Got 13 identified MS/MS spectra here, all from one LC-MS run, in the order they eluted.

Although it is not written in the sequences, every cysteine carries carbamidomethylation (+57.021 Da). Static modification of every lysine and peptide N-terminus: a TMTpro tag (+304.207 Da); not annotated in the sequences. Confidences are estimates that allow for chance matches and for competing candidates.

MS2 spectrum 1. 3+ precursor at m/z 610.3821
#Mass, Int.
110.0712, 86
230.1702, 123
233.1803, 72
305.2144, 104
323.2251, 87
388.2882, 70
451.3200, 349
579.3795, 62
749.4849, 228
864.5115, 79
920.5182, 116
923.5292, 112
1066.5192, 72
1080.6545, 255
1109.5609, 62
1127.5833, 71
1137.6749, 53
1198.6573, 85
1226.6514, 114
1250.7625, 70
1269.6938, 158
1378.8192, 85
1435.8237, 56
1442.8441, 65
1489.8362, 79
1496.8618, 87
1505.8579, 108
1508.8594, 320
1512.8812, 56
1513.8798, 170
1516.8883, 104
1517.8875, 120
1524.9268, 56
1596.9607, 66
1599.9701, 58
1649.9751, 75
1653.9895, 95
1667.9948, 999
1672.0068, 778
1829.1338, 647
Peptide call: EKVDGLQK [99%]
Order not shown by the fragments: E1-V3
Ions assigned:
- intact tag, 305.2144
- y1, 451.3200
- y2, 579.3795
- y4, 749.4849
- y5, 864.5115
- b4, 1080.6545
- b5, 1137.6749
- b6, 1250.7625
- b7, 1378.8192
- prec, 1829.1338

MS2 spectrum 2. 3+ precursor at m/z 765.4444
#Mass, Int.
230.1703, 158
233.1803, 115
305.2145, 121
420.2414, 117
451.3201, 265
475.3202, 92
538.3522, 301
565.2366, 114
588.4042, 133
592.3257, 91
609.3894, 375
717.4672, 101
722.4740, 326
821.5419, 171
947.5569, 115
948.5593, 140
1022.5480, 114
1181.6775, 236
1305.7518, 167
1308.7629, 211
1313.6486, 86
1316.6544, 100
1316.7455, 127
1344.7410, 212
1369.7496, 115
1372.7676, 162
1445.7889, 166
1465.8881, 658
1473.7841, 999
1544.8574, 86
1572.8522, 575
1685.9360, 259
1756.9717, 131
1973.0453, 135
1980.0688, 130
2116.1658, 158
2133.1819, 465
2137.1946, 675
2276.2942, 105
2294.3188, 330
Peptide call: DKNTNYEVLASK [99%]
Order not shown by the fragments: K2-N5
Ions assigned:
- intact tag, 305.2145
- b1, 420.2414
- y1, 451.3201
- y2, 538.3522
- y3, 609.3894
- y4, 722.4740
- y5, 821.5419
- b5, 1181.6775
- a6, 1316.7455
- b6, 1344.7410
- a7, 1445.7889
- b7, 1473.7841
- a8, 1544.8574
- b8, 1572.8522
- b9, 1685.9360
- b10, 1756.9717
- prec, 2294.3188

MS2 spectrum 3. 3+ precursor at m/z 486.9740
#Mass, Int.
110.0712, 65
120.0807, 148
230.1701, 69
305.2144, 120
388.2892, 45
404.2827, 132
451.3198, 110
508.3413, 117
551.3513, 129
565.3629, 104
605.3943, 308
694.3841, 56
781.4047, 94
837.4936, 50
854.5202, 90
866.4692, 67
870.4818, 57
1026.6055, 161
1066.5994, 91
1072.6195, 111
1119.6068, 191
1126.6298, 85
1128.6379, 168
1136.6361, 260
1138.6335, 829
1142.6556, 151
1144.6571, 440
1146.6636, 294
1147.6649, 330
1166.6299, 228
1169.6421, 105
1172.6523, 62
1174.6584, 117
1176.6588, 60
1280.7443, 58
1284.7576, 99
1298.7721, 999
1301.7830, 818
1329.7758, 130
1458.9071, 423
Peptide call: VFFRPGK [90%]
Order not shown by the fragments: F3-R4
Ions assigned:
- imm(F), 120.0807
- intact tag, 305.2144
- b1, 404.2827
- y1, 451.3198
- y2, 508.3413
- b2, 551.3513
- y3, 605.3943
- b4-NH3, 837.4936
- b4, 854.5202
- prec, 1458.9071

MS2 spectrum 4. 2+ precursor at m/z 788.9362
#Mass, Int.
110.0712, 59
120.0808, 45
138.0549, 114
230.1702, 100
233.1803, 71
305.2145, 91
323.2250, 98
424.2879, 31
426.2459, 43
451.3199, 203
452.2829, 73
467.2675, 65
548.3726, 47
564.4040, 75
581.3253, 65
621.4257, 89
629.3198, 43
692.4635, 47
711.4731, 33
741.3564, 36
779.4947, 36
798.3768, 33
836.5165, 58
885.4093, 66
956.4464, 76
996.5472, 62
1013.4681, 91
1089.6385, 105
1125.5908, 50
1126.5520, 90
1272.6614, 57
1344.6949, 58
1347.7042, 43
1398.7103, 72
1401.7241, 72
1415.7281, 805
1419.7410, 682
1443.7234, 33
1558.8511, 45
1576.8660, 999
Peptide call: FECGSAGLK [99%]
Order not shown by the fragments: none
Ions assigned:
- imm(F), 120.0808
- intact tag, 305.2145
- a1, 424.2879
- y1, 451.3199
- b1, 452.2829
- y2, 564.4040
- b2, 581.3253
- y3, 621.4257
- y4, 692.4635
- b3, 741.3564
- y5, 779.4947
- b4, 798.3768
- y6, 836.5165
- b5, 885.4093
- b6, 956.4464
- y7, 996.5472
- b7, 1013.4681
- y8, 1125.5908
- b8, 1126.5520
- prec, 1576.8660

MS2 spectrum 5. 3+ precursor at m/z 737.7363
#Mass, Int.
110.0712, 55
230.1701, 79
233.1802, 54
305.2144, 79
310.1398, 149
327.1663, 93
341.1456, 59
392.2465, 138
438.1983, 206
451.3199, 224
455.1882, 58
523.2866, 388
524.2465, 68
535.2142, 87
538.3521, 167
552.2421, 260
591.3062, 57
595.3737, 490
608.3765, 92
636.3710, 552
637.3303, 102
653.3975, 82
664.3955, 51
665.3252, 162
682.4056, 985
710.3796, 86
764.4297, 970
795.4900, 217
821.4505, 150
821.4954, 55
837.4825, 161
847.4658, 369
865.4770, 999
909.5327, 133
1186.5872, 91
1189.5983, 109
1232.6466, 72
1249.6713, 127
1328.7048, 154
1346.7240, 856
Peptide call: SMLQTPPDQNLSGSK [99%]
Order not shown by the fragments: P7-Q9
Ions assigned:
- intact tag, 305.2144
- int. PPD, 310.1398
- int. QTP, 327.1663
- int. PDQ, 341.1456
- b1, 392.2465
- int. PPDQ, 438.1983
- y1, 451.3199
- int. PDQN, 455.1882
- b2, 523.2866
- y2, 538.3521
- int. PPDQN, 552.2421
- y3, 595.3737
- a3, 608.3765
- b3, 636.3710
- y4-H2O, 664.3955
- int. PPDQNL, 665.3252
- y4, 682.4056
- b4, 764.4297
- y5, 795.4900
- a5, 837.4825
- b5-H2O, 847.4658
- b5, 865.4770
- y6, 909.5327
- y9-NH3, 1232.6466
- y9, 1249.6713
- y10-H2O, 1328.7048
- y10, 1346.7240

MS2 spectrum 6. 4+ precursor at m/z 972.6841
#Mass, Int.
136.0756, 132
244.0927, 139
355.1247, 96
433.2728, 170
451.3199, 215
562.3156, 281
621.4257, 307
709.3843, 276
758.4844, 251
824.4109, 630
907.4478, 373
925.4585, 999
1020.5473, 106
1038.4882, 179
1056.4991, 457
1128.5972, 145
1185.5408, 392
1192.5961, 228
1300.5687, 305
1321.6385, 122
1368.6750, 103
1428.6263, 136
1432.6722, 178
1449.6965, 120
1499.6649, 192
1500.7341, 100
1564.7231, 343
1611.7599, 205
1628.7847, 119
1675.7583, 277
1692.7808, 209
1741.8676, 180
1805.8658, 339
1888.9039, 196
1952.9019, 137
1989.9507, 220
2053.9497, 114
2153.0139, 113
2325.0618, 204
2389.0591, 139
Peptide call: QEFDTMEDQAGDYTM[+15.9949]LQDQEGDM[+15.9949]DHGLK [99%]
Order not shown by the fragments: G11-Y13, G21-D22, M23-D24, G26-L27
Ions assigned:
- imm(Y), 136.0756
- int. DQ, 244.0927
- b1, 433.2728
- y1, 451.3199
- b2, 562.3156
- y3, 621.4257
- b3, 709.3843
- y4, 758.4844
- b4, 824.4109
- b5-H2O, 907.4478
- b5, 925.4585
- y6, 1020.5473
- b6-H2O, 1038.4882
- b6, 1056.4991
- y8-CH4SO, 1128.5972
- b7, 1185.5408
- y8, 1192.5961
- b8, 1300.5687
- y9, 1321.6385
- b9, 1428.6263
- y10-NH3, 1432.6722
- y10, 1449.6965
- b10, 1499.6649
- y11-CH4SO, 1500.7341
- y11, 1564.7231
- y12-CH4SO, 1628.7847
- y12-NH3, 1675.7583
- y12, 1692.7808
- y13-CH4SO, 1741.8676
- y13, 1805.8658
- y14-CH4SO, 1888.9039
- y14, 1952.9019
- y15-CH4SO, 1989.9507
- y15, 2053.9497
- y16-CH4SO, 2153.0139
- y18-CH4SO, 2325.0618
- y18, 2389.0591

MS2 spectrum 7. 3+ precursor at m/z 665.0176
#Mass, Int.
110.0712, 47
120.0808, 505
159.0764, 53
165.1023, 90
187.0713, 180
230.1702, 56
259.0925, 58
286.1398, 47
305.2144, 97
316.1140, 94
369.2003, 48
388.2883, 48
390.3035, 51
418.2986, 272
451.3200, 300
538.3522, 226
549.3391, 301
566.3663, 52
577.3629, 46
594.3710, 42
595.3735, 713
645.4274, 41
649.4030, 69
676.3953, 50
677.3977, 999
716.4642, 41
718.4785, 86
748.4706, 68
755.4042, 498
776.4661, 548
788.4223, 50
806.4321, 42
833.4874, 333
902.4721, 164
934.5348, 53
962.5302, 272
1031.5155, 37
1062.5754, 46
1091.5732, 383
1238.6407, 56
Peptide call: LMQVGEEFCGSK [99%]
Order not shown by the fragments: none
Ions assigned:
- imm(F), 120.0808
- int. GE-CO, 159.0764
- int. GE, 187.0713
- int. EE, 259.0925
- int. VGE, 286.1398
- intact tag, 305.2144
- int. GEE, 316.1140
- y4-H2O²⁺, 369.2003
- a1, 390.3035
- b1, 418.2986
- y1, 451.3200
- y2, 538.3522
- b2, 549.3391
- y3-H2O, 577.3629
- y3, 595.3735
- a3, 649.4030
- b3, 677.3977
- a4, 748.4706
- y4, 755.4042
- b4, 776.4661
- b5, 833.4874
- y5, 902.4721
- a6, 934.5348
- b6, 962.5302
- y6, 1031.5155
- b7, 1091.5732
- b8, 1238.6407

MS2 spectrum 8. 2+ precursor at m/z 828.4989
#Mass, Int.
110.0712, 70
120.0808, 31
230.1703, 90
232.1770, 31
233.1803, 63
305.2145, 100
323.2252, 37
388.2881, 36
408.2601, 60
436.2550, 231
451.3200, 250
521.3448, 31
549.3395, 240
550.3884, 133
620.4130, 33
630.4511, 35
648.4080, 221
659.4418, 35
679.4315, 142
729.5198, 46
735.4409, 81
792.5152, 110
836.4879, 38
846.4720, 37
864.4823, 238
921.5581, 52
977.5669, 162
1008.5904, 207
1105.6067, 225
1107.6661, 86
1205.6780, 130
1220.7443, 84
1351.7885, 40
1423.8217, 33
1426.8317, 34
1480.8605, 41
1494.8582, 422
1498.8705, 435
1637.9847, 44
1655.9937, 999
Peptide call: MLVSEIEVK [99%]
Order not shown by the fragments: none
Ions assigned:
- intact tag, 305.2145
- a1, 408.2601
- b1, 436.2550
- y1, 451.3200
- a2, 521.3448
- b2, 549.3395
- y2, 550.3884
- a3, 620.4130
- b3, 648.4080
- y3, 679.4315
- b4, 735.4409
- y4, 792.5152
- a5, 836.4879
- b5-H2O, 846.4720
- b5, 864.4823
- y5, 921.5581
- b6, 977.5669
- y6, 1008.5904
- y7, 1107.6661
- b8, 1205.6780
- y8, 1220.7443
- prec, 1655.9937

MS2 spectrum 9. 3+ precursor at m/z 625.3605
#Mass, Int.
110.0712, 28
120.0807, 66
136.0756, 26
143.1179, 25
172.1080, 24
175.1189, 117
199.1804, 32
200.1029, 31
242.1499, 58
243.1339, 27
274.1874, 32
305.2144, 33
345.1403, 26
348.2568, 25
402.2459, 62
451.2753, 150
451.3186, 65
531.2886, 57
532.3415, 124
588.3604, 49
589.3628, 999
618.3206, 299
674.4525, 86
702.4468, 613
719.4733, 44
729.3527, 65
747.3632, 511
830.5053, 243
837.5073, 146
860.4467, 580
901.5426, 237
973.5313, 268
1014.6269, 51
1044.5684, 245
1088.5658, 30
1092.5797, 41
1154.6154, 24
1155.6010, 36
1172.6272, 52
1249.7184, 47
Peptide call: NLGLQALLESEQVR [99%]
Order not shown by the fragments: N1-L2
Ions assigned:
- int. QA-CO, 172.1080
- y1, 175.1189
- int. QA, 200.1029
- int. LQ, 242.1499
- int. LE, 243.1339
- y2, 274.1874
- intact tag, 305.2144
- int. SEQ, 345.1403
- y3, 402.2459
- y4, 531.2886
- b2, 532.3415
- b3, 589.3628
- y5, 618.3206
- a4, 674.4525
- b4, 702.4468
- y6-H2O, 729.3527
- y6, 747.3632
- b5, 830.5053
- y7, 860.4467
- b6, 901.5426
- y8, 973.5313
- b7, 1014.6269
- y9, 1044.5684
- y10-H2O, 1154.6154
- y10-NH3, 1155.6010
- y10, 1172.6272

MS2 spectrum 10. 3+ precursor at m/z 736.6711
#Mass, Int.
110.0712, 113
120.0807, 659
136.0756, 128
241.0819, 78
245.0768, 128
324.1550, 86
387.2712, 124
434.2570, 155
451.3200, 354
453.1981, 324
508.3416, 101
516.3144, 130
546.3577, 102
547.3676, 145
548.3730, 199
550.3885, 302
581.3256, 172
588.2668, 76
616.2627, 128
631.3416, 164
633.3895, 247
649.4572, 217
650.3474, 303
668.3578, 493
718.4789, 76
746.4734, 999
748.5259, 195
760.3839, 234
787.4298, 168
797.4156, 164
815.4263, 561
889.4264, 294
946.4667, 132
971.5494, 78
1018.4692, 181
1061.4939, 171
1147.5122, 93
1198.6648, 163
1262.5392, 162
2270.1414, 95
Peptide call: EFSFMDEEEEDEIRV [99%]
Order not shown by the fragments: I13-V15
Ions assigned:
- imm(F), 120.0807
- int. DE, 245.0768
- y3, 387.2712
- b1, 434.2570
- y4, 516.3144
- b2, 581.3256
- y5, 631.3416
- b3-H2O, 650.3474
- b3, 668.3578
- y6, 760.3839
- a4, 787.4298
- b4-H2O, 797.4156
- b4, 815.4263
- y7, 889.4264
- b5, 946.4667
- y8, 1018.4692
- b6, 1061.4939
- y9, 1147.5122
- y10, 1262.5392
Likely interfering peptide: LSQLPPEEYVVVVK, 3+, precursor 736.78. Ions: y1 451.3200, y2 550.3885, b3 633.3895, y3 649.4572, b4 746.4734, y4 748.5259, b8 1198.6648

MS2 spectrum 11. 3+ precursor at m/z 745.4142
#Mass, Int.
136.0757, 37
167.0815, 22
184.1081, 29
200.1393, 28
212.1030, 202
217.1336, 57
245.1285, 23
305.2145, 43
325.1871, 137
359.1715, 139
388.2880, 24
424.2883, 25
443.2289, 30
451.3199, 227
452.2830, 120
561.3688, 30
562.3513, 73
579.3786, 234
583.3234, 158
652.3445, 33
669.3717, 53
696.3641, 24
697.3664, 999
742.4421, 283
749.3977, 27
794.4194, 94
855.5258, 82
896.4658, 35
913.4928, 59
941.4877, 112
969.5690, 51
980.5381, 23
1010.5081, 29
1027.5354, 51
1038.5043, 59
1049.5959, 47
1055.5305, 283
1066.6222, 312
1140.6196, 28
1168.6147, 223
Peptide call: FMNPFNLPNLYQK [99%]
Order not shown by the fragments: none
Ions assigned:
- imm(Y), 136.0757
- int. NP-CO, 184.1081
- int. NP, 212.1030
- int. PF-CO, 217.1336
- int. PF, 245.1285
- intact tag, 305.2145
- int. NLP, 325.1871
- int. NPF, 359.1715
- a1, 424.2883
- y1, 451.3199
- b1, 452.2830
- y2-H2O, 561.3688
- y2-NH3, 562.3513
- y2, 579.3786
- b2, 583.3234
- a3, 669.3717
- b3, 697.3664
- y3, 742.4421
- b4, 794.4194
- y4, 855.5258
- a5, 913.4928
- b5, 941.4877
- y5, 969.5690
- a6, 1027.5354
- b6-NH3, 1038.5043
- y6-NH3, 1049.5959
- b6, 1055.5305
- y6, 1066.6222
- a7, 1140.6196
- b7, 1168.6147

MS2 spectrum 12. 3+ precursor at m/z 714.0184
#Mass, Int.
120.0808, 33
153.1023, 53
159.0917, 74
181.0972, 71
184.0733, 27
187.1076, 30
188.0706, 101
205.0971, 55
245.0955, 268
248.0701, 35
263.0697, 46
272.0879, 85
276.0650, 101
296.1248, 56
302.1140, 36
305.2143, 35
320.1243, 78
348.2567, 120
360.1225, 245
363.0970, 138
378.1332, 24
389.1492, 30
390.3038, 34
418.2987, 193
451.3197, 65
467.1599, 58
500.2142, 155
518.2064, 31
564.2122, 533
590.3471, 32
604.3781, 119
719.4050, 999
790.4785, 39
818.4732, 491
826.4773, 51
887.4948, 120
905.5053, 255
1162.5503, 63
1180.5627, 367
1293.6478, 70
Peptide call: LWDVSCDLLGLPM[+15.9949]DW [99%]
Order not shown by the fragments: C6-D7, L9-L11
Ions assigned:
- imm(W), 159.0917
- int. VS, 187.1076
- y1, 205.0971
- int. PM[+15.9949], 245.0955
- int. SC, 248.0701
- int. M[+15.9949]D, 263.0697
- int. CD, 276.0650
- y2-H2O, 302.1140
- intact tag, 305.2143
- y2, 320.1243
- int. PM[+15.9949]D, 360.1225
- int. SCD, 363.0970
- int. CDL, 389.1492
- a1, 390.3038
- b1, 418.2987
- y3, 467.1599
- y4-CH4SO, 500.2142
- y4, 564.2122
- b2, 604.3781
- b3, 719.4050
- a4, 790.4785
- b4, 818.4732
- b5-H2O, 887.4948
- b5, 905.5053
- b7-H2O, 1162.5503
- b7, 1180.5627
- b8, 1293.6478

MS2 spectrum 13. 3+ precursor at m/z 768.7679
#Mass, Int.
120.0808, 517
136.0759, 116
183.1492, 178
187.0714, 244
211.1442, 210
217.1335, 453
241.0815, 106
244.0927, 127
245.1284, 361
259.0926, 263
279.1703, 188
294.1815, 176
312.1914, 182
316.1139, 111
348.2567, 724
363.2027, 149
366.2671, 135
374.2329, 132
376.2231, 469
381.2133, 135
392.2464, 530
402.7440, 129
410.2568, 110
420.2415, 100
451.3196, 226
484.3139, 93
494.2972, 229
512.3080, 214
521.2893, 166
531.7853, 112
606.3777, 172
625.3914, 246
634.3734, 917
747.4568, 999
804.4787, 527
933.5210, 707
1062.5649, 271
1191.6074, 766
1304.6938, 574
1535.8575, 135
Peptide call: DTLLGEEELPLTSLLPFL [99%]
Order not shown by the fragments: P10-L15, F17-L18
Ions assigned:
- imm(F), 120.0808
- int. LP-CO, 183.1492
- int. GE, 187.0714
- int. LP, 211.1442
- int. PF-CO, 217.1335
- int. EE-H2O, 241.0815
- int. PF, 245.1284
- int. EE, 259.0926
- y2, 279.1703
- int. PLT-H2O, 294.1815
- int. PLT, 312.1914
- int. GEE, 316.1139
- y3, 376.2231
- a1, 392.2464
- b1, 420.2415
- int. PLTSL, 512.3080
- b2, 521.2893
- a3, 606.3777
- int. PLTSLL, 625.3914
- b3, 634.3734
- b4, 747.4568
- b5, 804.4787
- b6, 933.5210
- b7, 1062.5649
- b8, 1191.6074
- b9, 1304.6938

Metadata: Species of origin: Rattus norvegicus. Experimental condition: material: hippocampus; time: aged (70 weeks old at start); tmt mix: ethanol gavage and water gavage rats; fraction: 6. The peptides result from digestion with trypsin. These spectra were measured on Q Exactive HF.